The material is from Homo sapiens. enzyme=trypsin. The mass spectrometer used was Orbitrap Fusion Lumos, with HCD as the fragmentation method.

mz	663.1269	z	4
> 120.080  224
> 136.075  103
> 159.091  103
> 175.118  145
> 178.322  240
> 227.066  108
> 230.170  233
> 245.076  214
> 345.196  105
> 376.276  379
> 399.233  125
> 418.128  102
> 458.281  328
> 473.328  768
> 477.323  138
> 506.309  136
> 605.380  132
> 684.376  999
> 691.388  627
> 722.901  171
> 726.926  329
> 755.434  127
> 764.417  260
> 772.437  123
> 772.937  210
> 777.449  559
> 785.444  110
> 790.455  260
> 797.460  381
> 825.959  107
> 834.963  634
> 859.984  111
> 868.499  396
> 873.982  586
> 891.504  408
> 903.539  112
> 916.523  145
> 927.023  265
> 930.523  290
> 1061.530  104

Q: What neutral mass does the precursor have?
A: Neutral mass = 4 × (m/z − 1.00728) = 2648.478 Da.

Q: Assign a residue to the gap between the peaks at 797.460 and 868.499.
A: Observed difference: 71.039. Matching residue: alanine (A). Residue mass: 71.037.

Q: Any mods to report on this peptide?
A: Yes. What should be reported: a TMT 6/10/11-plex tag on the N-terminus.

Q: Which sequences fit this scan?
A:
1. [TMT6plex]-DLPELALDTPRAPQLVGQFIAR (0.99)

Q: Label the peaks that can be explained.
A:
  120.080 imm. F
  175.118 y1
  230.170 whole tag
  345.196 b1
  458.281 b2
  506.309 y4
  684.376 b4
  691.388 y6
  726.926 y13++
  777.449 y14++
  790.455 y7
  797.460 b5
  825.959 y15-H2O++
  834.963 y15++
  868.499 b6
  873.982 b14++
  891.504 y16++
  903.539 y8
  927.023 y17++
  930.523 b15++

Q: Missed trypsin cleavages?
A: Total missed: 1 (after R11).

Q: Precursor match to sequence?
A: m/z (calc) = 663.1286; error = -2.6 ppm.

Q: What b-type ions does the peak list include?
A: b1, b2, b4, b5, b6, b14 and b15.